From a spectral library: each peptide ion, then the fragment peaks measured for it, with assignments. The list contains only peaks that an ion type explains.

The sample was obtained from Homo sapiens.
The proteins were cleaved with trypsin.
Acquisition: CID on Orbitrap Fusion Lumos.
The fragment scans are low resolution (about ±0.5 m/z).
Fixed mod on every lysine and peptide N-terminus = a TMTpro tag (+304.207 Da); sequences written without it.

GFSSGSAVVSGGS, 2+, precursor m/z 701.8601
289.02 4 y4-H2O
307.03 6 y4
406.00 8 y5
505.07 2 y6
509.13 2 b2
596.17 2 b3
692.69 100 parent-H2O++
898.30 4 b7
997.37 16 b8
1096.47 24 b9
1183.46 2 b10
Confidence: 0.99

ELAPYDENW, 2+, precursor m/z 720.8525
319.19 4 y2
434.19 4 b1
547.28 9 b2
563.13 4 y4
618.45 100 b3
712.12 95 parent-H2O++
806.20 6 y6-NH3
823.29 56 y6
878.36 12 b5
894.31 6 y7
993.44 9 b6
1122.48 17 b7
1236.43 9 b8
Confidence: 0.99